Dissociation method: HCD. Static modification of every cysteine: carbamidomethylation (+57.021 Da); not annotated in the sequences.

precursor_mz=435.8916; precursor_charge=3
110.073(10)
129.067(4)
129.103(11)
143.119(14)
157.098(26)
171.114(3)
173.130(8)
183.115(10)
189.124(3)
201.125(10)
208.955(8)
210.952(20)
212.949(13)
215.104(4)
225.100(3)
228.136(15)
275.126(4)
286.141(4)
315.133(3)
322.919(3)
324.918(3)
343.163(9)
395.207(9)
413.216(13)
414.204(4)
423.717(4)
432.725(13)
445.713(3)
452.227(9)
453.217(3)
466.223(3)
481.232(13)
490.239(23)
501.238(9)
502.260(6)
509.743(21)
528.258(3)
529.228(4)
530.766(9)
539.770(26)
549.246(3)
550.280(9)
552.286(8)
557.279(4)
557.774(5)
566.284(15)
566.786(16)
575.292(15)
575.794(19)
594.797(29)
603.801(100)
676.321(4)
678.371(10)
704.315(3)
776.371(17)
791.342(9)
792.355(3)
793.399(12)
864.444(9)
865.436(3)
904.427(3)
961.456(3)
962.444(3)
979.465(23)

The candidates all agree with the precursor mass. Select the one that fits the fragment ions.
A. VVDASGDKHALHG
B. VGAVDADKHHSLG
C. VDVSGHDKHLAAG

The peptide is VGAVDADKHHSLG (B).

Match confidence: 99%
Interpreted peaks: 603.801 = y12++; 594.797 = y12-H2O++; 157.098 = b2; 539.770 = y10++; 979.465 = y9; 490.239 = y9++; 575.794 = y11++ isotope; 776.371 = y7-NH3; 566.786 = y11-NH3++; 575.292 = y11++; 228.136 = b3; 566.284 = y11-H2O++; 481.232 = y9-H2O++; 432.725 = y8++; 413.216 = y4; 793.399 = y7; 129.103 = a2; 110.073 = H immonium; 183.115 = internal SL-H2O; 678.371 = y6; 201.125 = internal SL; 395.207 = y4-H2O; 530.766 = y10-H2O++; 864.444 = y8; 550.280 = y5; 452.227 = internal ADKH; 343.163 = internal GAVD; 173.130 = internal SL-CO; 129.067 = internal GA; 286.141 = internal AVD; 423.717 = y8-H2O++; 215.104 = internal VD; 275.126 = internal HH; 225.100 = internal HS; 961.456 = y9-H2O; 171.114 = y2-H2O; 189.124 = y2; 962.444 = y9-NH3